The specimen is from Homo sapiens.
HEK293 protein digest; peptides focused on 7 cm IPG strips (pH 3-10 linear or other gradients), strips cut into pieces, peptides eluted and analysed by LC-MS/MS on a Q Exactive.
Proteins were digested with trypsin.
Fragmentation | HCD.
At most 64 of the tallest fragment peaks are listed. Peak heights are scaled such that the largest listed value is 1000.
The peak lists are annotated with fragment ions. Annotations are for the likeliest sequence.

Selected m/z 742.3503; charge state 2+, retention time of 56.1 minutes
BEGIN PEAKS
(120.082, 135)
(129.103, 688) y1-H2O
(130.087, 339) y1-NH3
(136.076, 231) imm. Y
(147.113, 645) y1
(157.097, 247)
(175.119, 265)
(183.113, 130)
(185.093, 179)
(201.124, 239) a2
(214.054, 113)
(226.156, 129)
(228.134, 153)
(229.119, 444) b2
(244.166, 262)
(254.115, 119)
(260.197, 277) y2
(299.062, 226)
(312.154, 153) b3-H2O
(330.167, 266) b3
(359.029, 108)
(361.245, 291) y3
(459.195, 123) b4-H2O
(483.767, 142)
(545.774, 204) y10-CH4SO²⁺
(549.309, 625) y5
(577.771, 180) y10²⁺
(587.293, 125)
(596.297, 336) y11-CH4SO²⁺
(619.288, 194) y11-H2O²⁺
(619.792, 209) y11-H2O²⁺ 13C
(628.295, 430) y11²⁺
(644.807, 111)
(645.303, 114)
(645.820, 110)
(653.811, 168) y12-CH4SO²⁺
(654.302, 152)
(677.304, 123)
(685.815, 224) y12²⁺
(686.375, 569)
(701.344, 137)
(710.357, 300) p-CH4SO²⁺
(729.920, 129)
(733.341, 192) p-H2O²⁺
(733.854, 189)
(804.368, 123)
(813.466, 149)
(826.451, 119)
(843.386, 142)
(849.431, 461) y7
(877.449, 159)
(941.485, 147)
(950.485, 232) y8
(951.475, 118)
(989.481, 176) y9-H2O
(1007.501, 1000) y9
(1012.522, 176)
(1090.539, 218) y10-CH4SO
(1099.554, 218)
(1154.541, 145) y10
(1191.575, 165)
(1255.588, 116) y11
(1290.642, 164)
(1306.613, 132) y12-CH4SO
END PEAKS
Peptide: IDTM[Oxidation]GTYHGMTLK
Estimated confidence: firm
Mods: oxidation on M4; Formula: C63H102N16O21S2; Calculated monoisotopic mass: 1482.6847 Da; Mass error: +0.9 ppm; Share of listed intensity explained: 62%; Bond coverage: 10 of 12; Protein match: Parafibromin (CDC73, Q6P1J9); Residues the ladder does not order: Y7-H8, G9-M10